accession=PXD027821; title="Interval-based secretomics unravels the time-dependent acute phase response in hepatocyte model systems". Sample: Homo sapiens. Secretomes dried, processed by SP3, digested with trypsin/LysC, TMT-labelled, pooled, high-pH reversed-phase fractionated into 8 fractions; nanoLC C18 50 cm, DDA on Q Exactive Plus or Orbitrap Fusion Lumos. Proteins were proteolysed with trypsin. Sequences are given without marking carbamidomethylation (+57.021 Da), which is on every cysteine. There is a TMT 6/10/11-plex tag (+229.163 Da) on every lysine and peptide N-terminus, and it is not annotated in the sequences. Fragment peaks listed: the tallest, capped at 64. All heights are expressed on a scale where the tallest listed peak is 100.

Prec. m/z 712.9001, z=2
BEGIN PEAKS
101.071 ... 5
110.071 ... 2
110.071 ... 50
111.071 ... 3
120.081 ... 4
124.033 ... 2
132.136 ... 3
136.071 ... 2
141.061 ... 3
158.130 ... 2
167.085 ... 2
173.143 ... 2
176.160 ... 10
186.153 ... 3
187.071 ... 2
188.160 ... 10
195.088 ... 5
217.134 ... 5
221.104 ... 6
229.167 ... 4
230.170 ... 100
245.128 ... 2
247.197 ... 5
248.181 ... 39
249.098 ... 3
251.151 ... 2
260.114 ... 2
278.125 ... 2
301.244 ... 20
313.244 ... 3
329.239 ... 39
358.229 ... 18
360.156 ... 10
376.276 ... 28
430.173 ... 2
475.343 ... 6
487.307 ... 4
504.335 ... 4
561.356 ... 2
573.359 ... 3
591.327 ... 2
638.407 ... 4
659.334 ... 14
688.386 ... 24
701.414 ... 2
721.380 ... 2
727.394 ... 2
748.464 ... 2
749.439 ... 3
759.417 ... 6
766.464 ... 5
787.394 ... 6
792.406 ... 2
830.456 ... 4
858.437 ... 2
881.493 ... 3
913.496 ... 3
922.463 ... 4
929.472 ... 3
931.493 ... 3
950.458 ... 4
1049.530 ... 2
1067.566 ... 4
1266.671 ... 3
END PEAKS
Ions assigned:
y1 +K 376.276
y2 +V 475.343
y3 +Y 638.407
y4 +Q 766.464
y5 +D 881.493
y6 +W 1067.566
b1 +Q 358.229
b3 +WD 659.334
b4 +Q 787.394
b5 +Y 950.458
b6 +V 1049.530
y4-NH3 749.439
a5 922.463
imm(Q) 101.071
whole tag 230.170
Putative peptide: QWDQYVK [0.99]
Elemental formula: C61[13C]8H103N13[15N]2O17; Precursor error: -0.6 ppm; Explained intensity: 39%; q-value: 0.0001; Species: Homo sapiens; Measured neutral mass: 1423.786 Da; Stretches of unproven order: none